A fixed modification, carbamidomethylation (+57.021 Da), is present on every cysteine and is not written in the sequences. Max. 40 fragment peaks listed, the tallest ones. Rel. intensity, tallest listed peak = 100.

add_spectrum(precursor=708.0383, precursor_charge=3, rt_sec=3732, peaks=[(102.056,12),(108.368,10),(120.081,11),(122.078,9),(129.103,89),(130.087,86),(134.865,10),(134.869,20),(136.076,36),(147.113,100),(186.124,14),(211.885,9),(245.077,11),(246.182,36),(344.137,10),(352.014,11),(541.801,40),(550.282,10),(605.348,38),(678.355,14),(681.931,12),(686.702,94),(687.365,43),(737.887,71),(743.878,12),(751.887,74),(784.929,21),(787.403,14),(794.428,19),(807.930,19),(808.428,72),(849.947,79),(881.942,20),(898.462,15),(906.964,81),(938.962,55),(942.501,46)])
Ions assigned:
mz,ion
102.056,a1
129.103,y1-H2O
130.087,y1-NH3
136.076,Y immonium
147.113,y1
245.077,b2
246.182,y2
541.801,b9^2+
678.355,b11-H2O^2+
686.702,parent-CH4SO^3+
687.365,b11^2+
751.887,b12^2+
808.428,b13^2+
881.942,b14^2+
938.962,b15^2+
Suggested sequence: EDLARLLRDYQELM(ox)NVK
Certainty: 0.99
Mods: oxidation on M14
Theoretical neutral mass: 2121.0888 Da
Intensity explained: 59%
Source protein: Keratin, type II cytoskeletal 2 epidermal (KRT2, P35908)
Measured neutral mass: 2121.093 Da
Residues the ladder does not order: E1-D2, L3-D9, Y10-Q11

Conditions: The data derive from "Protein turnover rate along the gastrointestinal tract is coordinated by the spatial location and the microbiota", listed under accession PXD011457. The specimen is from Mus musculus. The sample: treatment: germ-free. Protease: trypsin. These are HCD spectra.